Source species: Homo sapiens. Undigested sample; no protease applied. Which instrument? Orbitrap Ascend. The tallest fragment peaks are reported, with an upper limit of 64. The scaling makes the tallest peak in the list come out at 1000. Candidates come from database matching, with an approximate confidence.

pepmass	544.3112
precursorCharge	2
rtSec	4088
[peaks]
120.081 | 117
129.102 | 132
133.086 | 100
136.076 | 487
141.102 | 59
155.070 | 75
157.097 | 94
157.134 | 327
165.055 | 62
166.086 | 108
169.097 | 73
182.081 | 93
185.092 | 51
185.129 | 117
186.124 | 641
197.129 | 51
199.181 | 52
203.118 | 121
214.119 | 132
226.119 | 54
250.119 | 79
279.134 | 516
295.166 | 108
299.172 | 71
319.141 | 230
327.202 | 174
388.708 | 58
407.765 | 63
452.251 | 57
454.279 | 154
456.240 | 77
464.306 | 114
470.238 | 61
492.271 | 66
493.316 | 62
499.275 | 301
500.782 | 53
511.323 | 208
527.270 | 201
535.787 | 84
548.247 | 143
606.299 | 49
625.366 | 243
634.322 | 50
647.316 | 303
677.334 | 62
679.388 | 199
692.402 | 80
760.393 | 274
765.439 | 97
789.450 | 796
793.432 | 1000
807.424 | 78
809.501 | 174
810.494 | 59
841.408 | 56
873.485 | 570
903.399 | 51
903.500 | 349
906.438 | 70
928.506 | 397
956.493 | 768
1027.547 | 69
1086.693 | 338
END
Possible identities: {"ALNPAKLTPY": "99%"}
Theoretical neutral mass: 1086.6073 Da
Share of listed intensity explained: 26%
Bonds covered: 5 of 9
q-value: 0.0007
Taxon: Homo sapiens
Measured neutral mass: 1086.608 Da
Peak annotations: 789.450 -> y7, 279.134 -> y2, 136.076 -> immonium Y, 903.500 -> y8, 157.134 -> a2, 511.323 -> int(PAKLT), 185.129 -> b2, 182.081 -> y1, 692.402 -> y6, 299.172 -> b3, 452.251 -> y8(2+)
Probably co-isolated: SPLRPQNYL, charge 2, m/z 544.30; its peaks: 185.092 -> b2, 295.166 -> y2, 454.279 -> b4, 634.322 -> y5, 679.388 -> b6, 793.432 -> b7, 956.493 -> b8